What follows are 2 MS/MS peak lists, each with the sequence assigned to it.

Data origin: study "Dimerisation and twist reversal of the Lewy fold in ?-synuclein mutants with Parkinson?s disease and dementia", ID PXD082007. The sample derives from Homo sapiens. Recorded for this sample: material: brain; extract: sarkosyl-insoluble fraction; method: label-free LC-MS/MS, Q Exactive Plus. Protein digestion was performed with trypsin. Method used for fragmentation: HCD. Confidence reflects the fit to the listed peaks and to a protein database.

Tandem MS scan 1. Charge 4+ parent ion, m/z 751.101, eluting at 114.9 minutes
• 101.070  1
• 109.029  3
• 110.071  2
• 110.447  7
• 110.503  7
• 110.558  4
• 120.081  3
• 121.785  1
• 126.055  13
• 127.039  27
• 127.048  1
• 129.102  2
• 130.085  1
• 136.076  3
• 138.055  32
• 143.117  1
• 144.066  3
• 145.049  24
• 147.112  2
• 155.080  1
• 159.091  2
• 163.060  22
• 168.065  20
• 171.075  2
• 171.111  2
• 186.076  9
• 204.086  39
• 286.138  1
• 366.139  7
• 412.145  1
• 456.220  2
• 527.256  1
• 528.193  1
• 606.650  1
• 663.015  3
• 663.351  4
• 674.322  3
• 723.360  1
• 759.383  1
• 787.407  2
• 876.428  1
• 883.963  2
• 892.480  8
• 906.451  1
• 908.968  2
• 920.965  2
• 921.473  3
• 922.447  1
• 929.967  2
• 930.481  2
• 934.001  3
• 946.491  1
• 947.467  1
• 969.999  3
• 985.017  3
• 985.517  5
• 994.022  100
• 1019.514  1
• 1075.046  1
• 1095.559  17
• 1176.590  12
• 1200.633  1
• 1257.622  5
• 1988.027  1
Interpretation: VAWLN(+1216.42)RSGIIFAGHDK with an M+1 precursor
How sure: strong, 90%
Runners-up: none
Fragment ions: 147.112 -> y1; 456.220 -> y4; 527.256 -> y5; 674.322 -> y6; 787.407 -> y7; 1200.633 -> y11; 171.111 -> b2; 129.102 -> y1-18; 130.085 -> y1-17; 143.117 -> a2; 138.055 -> HexNAc fragment oxonium; 144.066 -> HexNAc fragment oxonium; 168.065 -> HexNAc-2H2O oxonium; 186.076 -> HexNAc-H2O oxonium; 204.086 -> HexNAc oxonium; 366.139 -> HexHexNAc oxonium; 528.193 -> Hex2HexNAc oxonium; 663.015 -> Y1(3+); 892.480 -> Y0(2+); 994.022 -> Y1(2+); 1095.559 -> Y2(2+); 1176.590 -> Y3(2+); 1257.622 -> Y4(2+); 110.071 -> imm H; 120.081 -> imm F; 159.091 -> imm W; 663.351 -> Y1(3+) M+1

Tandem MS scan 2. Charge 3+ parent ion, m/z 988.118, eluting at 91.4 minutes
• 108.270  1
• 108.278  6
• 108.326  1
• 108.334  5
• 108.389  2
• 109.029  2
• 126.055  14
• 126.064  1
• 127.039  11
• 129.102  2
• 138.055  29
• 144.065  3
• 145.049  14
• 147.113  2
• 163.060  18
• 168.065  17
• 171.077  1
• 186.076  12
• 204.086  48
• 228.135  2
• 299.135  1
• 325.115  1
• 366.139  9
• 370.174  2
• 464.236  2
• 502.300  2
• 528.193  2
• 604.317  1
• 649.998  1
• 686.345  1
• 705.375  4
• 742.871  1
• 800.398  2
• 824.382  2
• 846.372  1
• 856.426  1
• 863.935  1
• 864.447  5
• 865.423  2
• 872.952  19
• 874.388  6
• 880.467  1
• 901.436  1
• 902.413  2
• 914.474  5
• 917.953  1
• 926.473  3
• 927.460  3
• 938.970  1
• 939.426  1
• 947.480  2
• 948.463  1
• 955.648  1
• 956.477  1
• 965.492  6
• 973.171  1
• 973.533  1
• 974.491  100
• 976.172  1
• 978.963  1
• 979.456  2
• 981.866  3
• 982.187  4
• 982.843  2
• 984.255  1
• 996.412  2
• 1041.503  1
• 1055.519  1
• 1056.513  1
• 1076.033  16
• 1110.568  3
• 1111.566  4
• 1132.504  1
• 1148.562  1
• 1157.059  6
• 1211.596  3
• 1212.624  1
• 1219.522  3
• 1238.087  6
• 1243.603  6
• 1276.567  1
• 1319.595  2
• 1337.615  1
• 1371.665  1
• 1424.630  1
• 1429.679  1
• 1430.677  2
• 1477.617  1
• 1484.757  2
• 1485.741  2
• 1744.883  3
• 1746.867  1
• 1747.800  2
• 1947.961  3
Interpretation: FKGRDIYTFDGALN(+1216.42)K with an M+1 precursor
How sure: strong, 90%
Runners-up: none
Fragment ions: 147.113 -> y1; 502.300 -> y5; 604.317 -> b5; 880.467 -> b7; 1243.603 -> b10; 1371.665 -> b12; 686.345 -> b12(2+); 1484.757 -> b13; 742.871 -> b13(2+); 129.102 -> y1-18; 1110.568 -> b9-18; 1111.566 -> b9-17; 138.055 -> HexNAc fragment oxonium; 144.065 -> HexNAc fragment oxonium; 168.065 -> HexNAc-2H2O oxonium; 186.076 -> HexNAc-H2O oxonium; 204.086 -> HexNAc oxonium; 366.139 -> HexHexNAc oxonium; 528.193 -> Hex2HexNAc oxonium; 649.998 -> Y1(3+); 872.952 -> Y0(2+); 974.491 -> Y1(2+); 1076.033 -> Y2(2+); 1157.059 -> Y3(2+); 1238.087 -> Y4(2+); 1744.883 -> Y0; 1947.961 -> Y1; 228.135 -> internal LN